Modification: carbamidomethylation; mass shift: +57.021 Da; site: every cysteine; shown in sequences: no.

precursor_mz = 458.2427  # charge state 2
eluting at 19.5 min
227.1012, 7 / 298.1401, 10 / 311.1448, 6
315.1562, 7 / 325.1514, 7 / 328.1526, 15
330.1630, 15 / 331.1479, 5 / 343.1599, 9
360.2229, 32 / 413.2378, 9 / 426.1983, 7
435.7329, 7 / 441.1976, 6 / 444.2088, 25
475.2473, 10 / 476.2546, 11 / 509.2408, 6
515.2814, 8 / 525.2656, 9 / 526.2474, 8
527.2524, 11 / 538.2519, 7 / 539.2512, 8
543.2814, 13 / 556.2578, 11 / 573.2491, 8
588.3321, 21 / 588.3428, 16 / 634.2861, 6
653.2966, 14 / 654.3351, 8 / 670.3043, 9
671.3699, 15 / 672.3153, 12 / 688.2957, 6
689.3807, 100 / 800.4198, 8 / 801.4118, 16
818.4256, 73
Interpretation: PETLDNVK (very high, 99%)
Molecular formula: C39H66N10O15 | Precursor mass error: -0.1 ppm | Intensity explained: 64% | Cleavages seen: 6 of 7 | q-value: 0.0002 | Protein match: Acetylornithine aminotransferase 2 (argD2, Q9A652) | Location: 304-311 | Measured neutral mass: 914.471 Da
Peaks accounted for: 227.1012: b2 | 328.1526: b3 | 330.1630: internal-TLD | 343.1599: internal-LDN | 360.2229: y3 | 444.2088: internal-TLDN | 475.2473: y4 | 538.2519: b5-H2O | 556.2578: b5 | 588.3321: y5 | 670.3043: b6 | 671.3699: y6-H2O | 689.3807: y6 | 800.4198: y7-H2O | 801.4118: y7-NH3 | 818.4256: y7

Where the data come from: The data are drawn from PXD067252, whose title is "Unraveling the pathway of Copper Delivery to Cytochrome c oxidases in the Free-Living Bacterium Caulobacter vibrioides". Source species: Caulobacter vibrioides NA1000. Conditions of this sample: strain: NA1000; material: whole cells. Digestion of the proteins employed trypsin. Instrument used: timsTOF Pro.